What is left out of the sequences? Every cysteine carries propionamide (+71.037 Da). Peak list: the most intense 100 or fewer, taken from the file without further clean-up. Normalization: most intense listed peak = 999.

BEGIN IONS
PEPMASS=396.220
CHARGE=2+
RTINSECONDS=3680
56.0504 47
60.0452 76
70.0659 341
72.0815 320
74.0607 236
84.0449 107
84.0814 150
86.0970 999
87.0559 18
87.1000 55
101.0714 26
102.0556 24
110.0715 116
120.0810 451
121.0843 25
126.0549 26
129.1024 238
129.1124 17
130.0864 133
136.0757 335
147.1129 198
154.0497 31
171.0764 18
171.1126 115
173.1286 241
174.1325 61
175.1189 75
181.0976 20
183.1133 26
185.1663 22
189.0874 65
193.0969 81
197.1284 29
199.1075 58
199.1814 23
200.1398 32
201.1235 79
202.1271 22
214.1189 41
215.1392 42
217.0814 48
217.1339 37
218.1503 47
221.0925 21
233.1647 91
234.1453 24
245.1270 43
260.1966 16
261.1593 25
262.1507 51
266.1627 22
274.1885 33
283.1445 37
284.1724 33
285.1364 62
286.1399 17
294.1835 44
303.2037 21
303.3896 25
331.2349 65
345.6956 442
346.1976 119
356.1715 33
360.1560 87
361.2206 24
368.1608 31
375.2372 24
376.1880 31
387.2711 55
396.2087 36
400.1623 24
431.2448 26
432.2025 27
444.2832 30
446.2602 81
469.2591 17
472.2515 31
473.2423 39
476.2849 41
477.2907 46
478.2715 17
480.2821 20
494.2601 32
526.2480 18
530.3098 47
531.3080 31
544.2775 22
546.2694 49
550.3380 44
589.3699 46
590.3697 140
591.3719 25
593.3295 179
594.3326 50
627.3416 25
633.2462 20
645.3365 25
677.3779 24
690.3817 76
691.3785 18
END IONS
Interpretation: TPFDLAK (high, 99%)
PTMs: none
Chemical formula: C37H58N8O11
Share of listed intensity explained: 57%
Bond coverage: 6 of 6
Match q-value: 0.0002
Order taken from the database: none
Peaks accounted for: imm. L/I (86.0970); imm. F (120.0810); y6++ (345.6956); imm. P (70.0659); y1-H2O (129.1024); a1 (74.0607); y1 (147.1129); y5 (593.3295); imm. K-NH3 (84.0814); y1-NH3 (130.0864); y6++ isotope (346.1976); a2 (171.1126); int(PFD) (360.1560); y4 (446.2602); y2-NH3 (201.1235); y6 (690.3817); y3 (331.2349); b2 (199.1075); imm. L/I isotope (87.1000); y5 isotope (594.3326); y2 (218.1503); int(PF) (245.1270); int(PFDL) (473.2423); int(PF-CO) (217.1339); y2-H2O (200.1398); int(FDL) (376.1880); imm. F isotope (121.0843); y2-NH3 isotope (202.1271); int(PFDLA) (544.2775); b2-H2O (181.0976); y6 isotope (691.3785)

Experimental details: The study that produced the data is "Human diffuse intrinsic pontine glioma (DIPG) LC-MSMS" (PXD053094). The sample material stems from Homo sapiens. Whole-cell lysates of DIPG cells immunoprecipitated with anti-Flag affinity gel, eluates run on SDS-PAGE, Coomassie-stained bands excised, in-gel digested and analysed by LC-MS/MS on a Q Exactive HF; database search against human UniProt at 1% FDR. Recorded for this sample: material: anti-Flag immunoprecipitate from whole-cell lysate; extract: Flag affinity pull-down, SDS-PAGE gel bands. Enzyme: trypsin. Fragment spectra were generated by HCD and measured on Q Exactive HF.